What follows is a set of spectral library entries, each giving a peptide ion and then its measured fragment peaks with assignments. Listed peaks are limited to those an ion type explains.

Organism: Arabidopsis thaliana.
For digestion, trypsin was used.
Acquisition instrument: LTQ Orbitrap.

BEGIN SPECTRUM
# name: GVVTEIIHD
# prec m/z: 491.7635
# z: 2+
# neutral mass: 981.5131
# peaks
110.071 | 16% = imm. H
129.102 | 93% = a2
271.104 | 88% = y2
384.189 | 22% = y3
497.270 | 24% = y4
626.316 | 33% = y5
727.362 | 100% = y6
826.427 | 35% = y7
END SPECTRUM
Posterior probability: 0.99

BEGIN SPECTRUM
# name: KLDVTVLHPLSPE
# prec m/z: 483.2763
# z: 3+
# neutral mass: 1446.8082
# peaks
110.071 | 25% = imm. H
183.149 | 15% = int PL-CO
211.145 | 16% = int PL
227.102 | 27% = y2-H2O
242.187 | 10% = b2
245.113 | 83% = y2
280.166 | 32% = int PLS-H2O
298.176 | 30% = int PLS
357.216 | 10% = b3
453.775 | 49% = b8 2+
502.296 | 11% = b9 2+
557.333 | 10% = b5
558.843 | 27% = b10 2+
593.353 | 100% = b11-H2O 2+
602.359 | 73% = b11 2+
769.481 | 31% = b7
906.539 | 61% = b8
END SPECTRUM
Posterior probability: 0.99

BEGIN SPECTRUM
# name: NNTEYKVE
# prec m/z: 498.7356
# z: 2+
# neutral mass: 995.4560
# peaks
148.060 | 71% = y1
212.065 | 66% = b2-NH3
229.094 | 88% = b2
292.166 | 99% = int YK
375.223 | 71% = y3
538.285 | 85% = y4
649.321 | 51% = y5-H2O
667.329 | 100% = y5
768.375 | 72% = y6
END SPECTRUM
Posterior probability: 0.99

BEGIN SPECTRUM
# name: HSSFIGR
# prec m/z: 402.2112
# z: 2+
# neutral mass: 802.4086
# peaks
110.071 | 100% = imm. H
120.081 | 9% = imm. F
158.091 | 6% = y1-NH3
175.118 | 14% = y1
197.103 | 8% = a2
207.087 | 3% = b2-H2O
215.115 | 4% = y2-NH3
225.098 | 15% = b2
232.140 | 6% = y2
304.129 | 10% = int SSF-H2O
322.141 | 5% = int SSF
328.198 | 6% = y3-NH3
345.225 | 4% = y3
393.210 | 16% = p-H2O 2+
492.292 | 9% = y4
579.325 | 30% = y5
648.348 | 7% = y6-H2O
666.358 | 73% = y6
END SPECTRUM
Posterior probability: 0.99

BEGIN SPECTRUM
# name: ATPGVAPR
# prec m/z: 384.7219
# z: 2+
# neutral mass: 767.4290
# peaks
145.097 | 10% = a2
155.081 | 11% = b2-H2O
173.092 | 13% = b2
175.119 | 21% = y1
255.145 | 11% = y2-NH3
272.174 | 10% = y2
298.679 | 61% = y6 2+
343.209 | 21% = y3
442.278 | 13% = y4
499.299 | 100% = y5
596.352 | 43% = y6
END SPECTRUM
Posterior probability: 0.99